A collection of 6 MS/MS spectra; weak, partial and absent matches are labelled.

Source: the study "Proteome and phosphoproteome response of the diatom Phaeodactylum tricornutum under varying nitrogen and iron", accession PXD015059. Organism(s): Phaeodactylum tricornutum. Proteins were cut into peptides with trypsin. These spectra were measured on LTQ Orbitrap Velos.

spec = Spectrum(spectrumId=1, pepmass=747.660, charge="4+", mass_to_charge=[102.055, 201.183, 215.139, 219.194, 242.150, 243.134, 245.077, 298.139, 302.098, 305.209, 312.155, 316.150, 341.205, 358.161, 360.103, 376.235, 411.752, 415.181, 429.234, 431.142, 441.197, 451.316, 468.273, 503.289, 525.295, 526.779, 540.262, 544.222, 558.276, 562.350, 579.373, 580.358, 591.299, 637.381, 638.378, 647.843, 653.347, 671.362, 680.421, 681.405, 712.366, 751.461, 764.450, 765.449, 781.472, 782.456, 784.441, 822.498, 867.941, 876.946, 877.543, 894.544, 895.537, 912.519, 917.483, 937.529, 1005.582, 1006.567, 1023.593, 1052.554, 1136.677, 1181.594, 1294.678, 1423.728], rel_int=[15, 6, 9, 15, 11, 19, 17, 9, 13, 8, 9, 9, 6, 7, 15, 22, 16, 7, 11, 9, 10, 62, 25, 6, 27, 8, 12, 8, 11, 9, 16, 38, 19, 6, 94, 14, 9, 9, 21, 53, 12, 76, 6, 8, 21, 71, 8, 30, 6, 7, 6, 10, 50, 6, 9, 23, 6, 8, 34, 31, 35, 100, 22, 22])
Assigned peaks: y1 at 451.316; y2 at 580.358; y3 at 681.405; y3^2 at 341.205; y4 at 782.456; y5 at 895.537; y6 at 1023.593; y7 at 1136.677; b1 at 468.273; b2 at 525.295; b3 at 638.378; b4 at 751.461; b5 at 822.498; b6 at 937.529; b7 at 1052.554; b8 at 1181.594; b9 at 1294.678; b10 at 1423.728; y2-18 at 562.350; y6-18 at 1005.582; y6-17 at 1006.567; int(LT) at 215.139; int(LQ) at 242.150; int(EL) at 243.134; int(DE) at 245.077; int(DTV-18) at 298.139; int(ADD) at 302.098; int(DTV) at 316.150; int(DEL) at 358.161; int(DDE) at 360.103; int(LADD) at 415.181; int(LDTV) at 429.234; int(ADDE) at 431.142; imm(E) at 102.055; tag ion at 305.209
Peptide call: [iTRAQ8plex]-YGLLADDELELDTVLQLTTQ[Deamidated]K[iTRAQ8plex]
Match confidence: fairly high
Explained intensity: 76% | Precursor neutral mass: 2986.611 Da | Order taken from the database: L11-V14

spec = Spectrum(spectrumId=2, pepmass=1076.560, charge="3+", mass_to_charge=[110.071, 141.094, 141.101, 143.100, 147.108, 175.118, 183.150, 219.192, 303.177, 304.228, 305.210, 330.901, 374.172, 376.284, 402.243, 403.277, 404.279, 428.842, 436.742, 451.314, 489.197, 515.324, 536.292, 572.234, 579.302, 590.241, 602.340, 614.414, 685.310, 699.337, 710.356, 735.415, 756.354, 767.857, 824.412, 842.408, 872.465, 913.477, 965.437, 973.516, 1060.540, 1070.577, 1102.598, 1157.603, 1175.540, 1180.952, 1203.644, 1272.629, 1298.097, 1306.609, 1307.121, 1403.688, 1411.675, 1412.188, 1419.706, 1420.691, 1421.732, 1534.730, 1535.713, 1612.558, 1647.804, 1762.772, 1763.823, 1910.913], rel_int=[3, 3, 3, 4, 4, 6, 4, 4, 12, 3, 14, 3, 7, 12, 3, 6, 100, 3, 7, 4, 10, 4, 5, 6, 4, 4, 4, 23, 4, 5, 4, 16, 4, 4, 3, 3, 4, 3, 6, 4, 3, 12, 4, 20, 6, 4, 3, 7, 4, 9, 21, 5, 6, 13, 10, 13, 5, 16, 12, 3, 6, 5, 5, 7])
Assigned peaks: y1 at 175.118; y3 at 303.177; y4 at 402.243; y5 at 515.324; y7 at 735.415; y8 at 872.465; y8^2 at 436.742; y9 at 973.516; y10 at 1070.577; y11 at 1157.603; y11^2 at 579.302; y12 at 1272.629; y13 at 1419.706; y13^2 at 710.356; y14 at 1534.730; y14^2 at 767.857; y15 at 1647.804; y15^2 at 824.412; y23^2 at 1306.609; y25^2 at 1411.675; b1 at 404.279; b3 at 614.414; b7 at 1102.598; b8 at 1203.644; y21-18^2 at 1175.540; y23-17^2 at 1298.097; b22-18^2 at 1403.688; a1 at 376.284; int(PFE) at 374.172; int(PFED) at 489.197; int(PFEDT) at 590.241; imm(H) at 110.071; tag ion at 305.210; y23^2 13C at 1307.121; y25^2 13C at 1412.188
Peptide call: [iTRAQ8plex]-VPLPFEDTLFDIDFDSPTHGYLVGAR via the M+2 peak
Match confidence: high
Explained intensity: 74% | Precursor neutral mass: 3226.658 Da (M+2 peak) | Order taken from the database: P2-L3, P4-D7, L9-D11, G20-Y21, G24-A25

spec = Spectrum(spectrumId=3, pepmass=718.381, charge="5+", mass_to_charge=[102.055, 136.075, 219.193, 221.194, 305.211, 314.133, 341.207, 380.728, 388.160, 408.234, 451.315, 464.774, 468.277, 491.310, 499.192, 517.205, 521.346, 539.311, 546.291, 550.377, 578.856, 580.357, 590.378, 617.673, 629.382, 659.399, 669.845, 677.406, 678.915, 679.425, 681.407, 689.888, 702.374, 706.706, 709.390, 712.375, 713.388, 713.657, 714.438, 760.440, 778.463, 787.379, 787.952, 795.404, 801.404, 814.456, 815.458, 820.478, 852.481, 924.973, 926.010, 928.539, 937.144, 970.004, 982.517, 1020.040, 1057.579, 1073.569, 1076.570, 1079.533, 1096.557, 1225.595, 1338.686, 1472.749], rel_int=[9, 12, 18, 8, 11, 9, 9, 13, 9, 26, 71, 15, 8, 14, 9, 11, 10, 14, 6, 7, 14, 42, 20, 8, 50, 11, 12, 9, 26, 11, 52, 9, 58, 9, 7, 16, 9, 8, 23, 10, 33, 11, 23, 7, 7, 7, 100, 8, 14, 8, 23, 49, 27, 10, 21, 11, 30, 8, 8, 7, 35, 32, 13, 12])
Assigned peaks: y1 at 451.315; y4^2 at 521.346; y5^2 at 578.856; y6^2 at 629.382; y7^2 at 678.915; y8^2 at 714.438; y9^2 at 787.952; y10^2 at 852.481; y11^2 at 926.010; y11^3 at 617.673; y14^2 at 1076.570; y20^3 at 937.144; b2 at 491.310; b3 at 590.378; b4 at 677.406; b5 at 778.463; y10-64^2 at 820.478; b4-18 at 659.399; b5-18 at 760.440; b8-18 at 1073.569; int(PES) at 314.133; imm(E) at 102.055; tag ion at 305.211
Peptide call: [iTRAQ8plex]-SVVSTPESIAC[Carbamidomethyl]SDVFEM[Oxidation]AVTDASK[iTRAQ8plex]K[iTRAQ8plex] via the M+1 peak
Match confidence: high
Explained intensity: 37% | Precursor neutral mass: 3586.869 Da (M+1 peak) | Order taken from the database: S1-V2, P6-C11, S12-V14, A22-K24

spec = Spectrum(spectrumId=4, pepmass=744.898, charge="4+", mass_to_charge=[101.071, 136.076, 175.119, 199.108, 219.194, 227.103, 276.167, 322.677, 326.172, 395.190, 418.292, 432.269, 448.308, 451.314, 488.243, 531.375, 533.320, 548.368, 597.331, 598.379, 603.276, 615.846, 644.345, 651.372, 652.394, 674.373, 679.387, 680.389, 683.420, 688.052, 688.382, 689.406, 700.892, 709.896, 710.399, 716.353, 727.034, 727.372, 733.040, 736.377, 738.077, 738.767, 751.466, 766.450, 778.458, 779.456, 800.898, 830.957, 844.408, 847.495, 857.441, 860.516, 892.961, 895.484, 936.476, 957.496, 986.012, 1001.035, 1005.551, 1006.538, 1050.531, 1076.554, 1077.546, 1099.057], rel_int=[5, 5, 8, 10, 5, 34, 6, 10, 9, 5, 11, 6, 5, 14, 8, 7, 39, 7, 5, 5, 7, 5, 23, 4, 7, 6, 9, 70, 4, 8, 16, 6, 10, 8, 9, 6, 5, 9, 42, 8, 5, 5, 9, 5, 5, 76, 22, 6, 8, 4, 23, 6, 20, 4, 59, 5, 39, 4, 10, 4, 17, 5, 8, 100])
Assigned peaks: y1 at 175.119; y2 at 276.167; y4 at 488.243; y5 at 603.276; y6 at 716.353; y7 at 844.408; y8 at 957.496; b9^2 at 674.373; b10^2 at 709.896; b11^2 at 766.450; b12^2 at 830.957; b10-18^2 at 700.892; b15-18^2 at 1001.035; imm(Q) at 101.071; b10^2 13C at 710.399
Peptide call: [iTRAQ8plex]-RLDFVPEVSALEQETIQIDPDTR via the M+1 peak
Match confidence: medium
Could also be: [iTRAQ8plex]-RLDFVPEVSALEQ[Deamidated]ETIQIDPDTR - very low
The extra dalton could be deamidation or an isotope peak.
Precursor neutral mass: 2975.563 Da (M+1 peak)

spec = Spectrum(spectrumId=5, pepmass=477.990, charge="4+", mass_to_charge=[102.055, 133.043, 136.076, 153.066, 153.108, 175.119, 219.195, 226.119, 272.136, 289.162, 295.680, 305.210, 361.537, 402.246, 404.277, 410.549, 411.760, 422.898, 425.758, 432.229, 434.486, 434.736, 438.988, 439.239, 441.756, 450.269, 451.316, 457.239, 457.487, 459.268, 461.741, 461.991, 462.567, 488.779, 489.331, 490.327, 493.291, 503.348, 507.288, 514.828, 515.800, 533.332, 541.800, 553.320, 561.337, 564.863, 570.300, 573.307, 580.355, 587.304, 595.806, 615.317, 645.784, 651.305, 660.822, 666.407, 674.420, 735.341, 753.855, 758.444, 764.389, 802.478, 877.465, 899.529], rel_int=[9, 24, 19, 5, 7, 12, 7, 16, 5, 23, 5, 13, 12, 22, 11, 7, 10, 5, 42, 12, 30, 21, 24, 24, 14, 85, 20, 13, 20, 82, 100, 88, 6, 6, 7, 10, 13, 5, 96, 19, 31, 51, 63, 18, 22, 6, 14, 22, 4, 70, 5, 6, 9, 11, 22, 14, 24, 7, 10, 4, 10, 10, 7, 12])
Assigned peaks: y1 at 175.119; y2 at 289.162; y3 at 402.246; y4 at 459.268; y6 at 735.341; b2^2 at 295.680; b4^2 at 425.758; b5^2 at 507.288; b6^2 at 587.304; b7^2 at 660.822; b9^2 at 753.855; y2-17 at 272.136; y5-18 at 570.300; precursor-64^4 at 461.741; imm(E) at 102.055; imm(C(cam)) at 133.043; imm(Y) at 136.076; tag ion at 305.210; precursor-64^4 13C at 461.991
Peptide call: [iTRAQ8plex]-ERFLYC[Carbamidomethyl]M[Oxidation]EGINR via the M+1 peak
Match confidence: high
Explained intensity: 47% | Precursor neutral mass: 1907.931 Da (M+1 peak) | Order taken from the database: E1-R2, F3-L4

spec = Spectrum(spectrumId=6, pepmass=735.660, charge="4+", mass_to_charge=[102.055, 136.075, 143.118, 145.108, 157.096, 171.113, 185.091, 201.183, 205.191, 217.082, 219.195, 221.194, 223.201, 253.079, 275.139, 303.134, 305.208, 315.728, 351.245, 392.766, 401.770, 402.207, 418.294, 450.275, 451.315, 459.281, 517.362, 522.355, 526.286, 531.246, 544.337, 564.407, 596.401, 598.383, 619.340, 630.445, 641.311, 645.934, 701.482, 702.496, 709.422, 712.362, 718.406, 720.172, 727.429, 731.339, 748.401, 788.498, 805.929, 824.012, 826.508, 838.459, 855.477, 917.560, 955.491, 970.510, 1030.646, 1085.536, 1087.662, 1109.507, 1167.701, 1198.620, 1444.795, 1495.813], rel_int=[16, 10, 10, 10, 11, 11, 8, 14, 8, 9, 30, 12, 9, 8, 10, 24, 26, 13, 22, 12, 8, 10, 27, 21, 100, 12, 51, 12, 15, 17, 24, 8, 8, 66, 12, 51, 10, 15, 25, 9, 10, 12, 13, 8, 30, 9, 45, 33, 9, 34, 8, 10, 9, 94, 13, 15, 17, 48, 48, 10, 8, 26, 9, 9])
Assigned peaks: y1 at 451.315; y2 at 598.383; y3 at 727.429; y4 at 855.477; y5 at 970.510; y6 at 1085.536; y7 at 1198.620; y10^2 at 748.401; b1 at 418.294; b2 at 517.362; b3 at 630.445; b4 at 701.482; b6 at 917.560; b7 at 1030.646; b8 at 1087.662; y3-18 at 709.422; y4-17 at 838.459; int(LG-28) at 143.118; int(PS-28) at 157.096; int(LG) at 171.113; int(PS) at 185.091; int(TD) at 217.082; int(PSLLD) at 526.286; int(PSLLDD) at 641.311; imm(E) at 102.055
Peptide call: [iTRAQ8plex]-LVLATDLGLQDPSLLDDQEFK[iTRAQ8plex] via the M+1 peak
Match confidence: fairly high
Could also be: [iTRAQ8plex]-LVLATDLGLQ[Deamidated]DPSLLDDQEFK[iTRAQ8plex] - very low
The extra dalton could be deamidation or an isotope peak.
Explained intensity: 59% | Precursor neutral mass: 2938.611 Da (M+1 peak) | Order taken from the database: T5-D6, L9-D11, P12-L14